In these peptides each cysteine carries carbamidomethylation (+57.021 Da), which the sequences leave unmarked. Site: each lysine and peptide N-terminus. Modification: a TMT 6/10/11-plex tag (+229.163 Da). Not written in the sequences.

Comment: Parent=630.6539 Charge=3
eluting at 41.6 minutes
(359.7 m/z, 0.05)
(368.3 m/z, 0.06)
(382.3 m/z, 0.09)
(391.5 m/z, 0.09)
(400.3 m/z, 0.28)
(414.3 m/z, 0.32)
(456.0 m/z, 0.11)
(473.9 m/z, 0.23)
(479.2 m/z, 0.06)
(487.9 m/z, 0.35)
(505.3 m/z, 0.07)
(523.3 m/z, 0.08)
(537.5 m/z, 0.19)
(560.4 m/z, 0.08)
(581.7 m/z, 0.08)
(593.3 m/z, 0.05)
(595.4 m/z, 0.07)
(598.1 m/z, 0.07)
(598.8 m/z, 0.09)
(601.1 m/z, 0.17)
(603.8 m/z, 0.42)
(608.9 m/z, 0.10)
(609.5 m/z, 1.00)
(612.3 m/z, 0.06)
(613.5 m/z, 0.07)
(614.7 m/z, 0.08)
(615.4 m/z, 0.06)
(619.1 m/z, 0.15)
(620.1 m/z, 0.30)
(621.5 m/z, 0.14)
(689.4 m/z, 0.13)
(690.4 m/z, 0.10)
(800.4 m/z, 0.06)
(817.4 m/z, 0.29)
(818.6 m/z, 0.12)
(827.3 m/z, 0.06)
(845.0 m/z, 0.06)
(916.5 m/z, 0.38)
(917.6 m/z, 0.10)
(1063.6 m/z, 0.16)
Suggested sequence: QAM(ox)NHFVQENGTLR (strong, 90%)
Molecular formula: C77[13C]4H129N24[15N]O25S
Precursor error: -1.0 ppm
Explained intensity: 42%
Bond coverage: 5 of 13
Order taken from the database: Q1-H5, N10-R14
Ion assignments:
(359.7 m/z, 0.05) (?)
(368.3 m/z, 0.06) (?)
(382.3 m/z, 0.09) (?)
(391.5 m/z, 0.09) (?)
(400.3 m/z, 0.28) (y7-H2O++)
(414.3 m/z, 0.32) (b5++)
(456.0 m/z, 0.11) (?)
(473.9 m/z, 0.23) (?)
(479.2 m/z, 0.06) (?)
(487.9 m/z, 0.35) (b6++)
(505.3 m/z, 0.07) (?)
(523.3 m/z, 0.08) (y9-H2O++)
(537.5 m/z, 0.19) (b7++)
(560.4 m/z, 0.08) (y5)
(581.7 m/z, 0.08) (?)
(593.3 m/z, 0.05) (?)
(595.4 m/z, 0.07) (?)
(598.1 m/z, 0.07) (?)
(598.8 m/z, 0.09) (?)
(601.1 m/z, 0.17) (y10++ or b8++)
(603.8 m/z, 0.42) (?)
(608.9 m/z, 0.10) (?)
(609.5 m/z, 1.00) (?)
(612.3 m/z, 0.06) (?)
(613.5 m/z, 0.07) (?)
(614.7 m/z, 0.08) (?)
(615.4 m/z, 0.06) (?)
(619.1 m/z, 0.15) (?)
(620.1 m/z, 0.30) (?)
(621.5 m/z, 0.14) (?)
(689.4 m/z, 0.13) (y6)
(690.4 m/z, 0.10) (?)
(800.4 m/z, 0.06) (?)
(817.4 m/z, 0.29) (y7)
(818.6 m/z, 0.12) (y7 iso1)
(827.3 m/z, 0.06) (b5)
(845.0 m/z, 0.06) (?)
(916.5 m/z, 0.38) (y8)
(917.6 m/z, 0.10) (y8 iso1)
(1063.6 m/z, 0.16) (y9)

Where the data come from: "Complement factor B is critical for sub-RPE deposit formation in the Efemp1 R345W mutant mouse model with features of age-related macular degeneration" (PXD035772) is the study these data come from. Source species: Mus musculus. Enzymatic digestion was performed using trypsin. Spectra from Orbitrap Fusion Lumos, fragmentation method CID. Expect fragment mass errors of up to 0.5 m/z.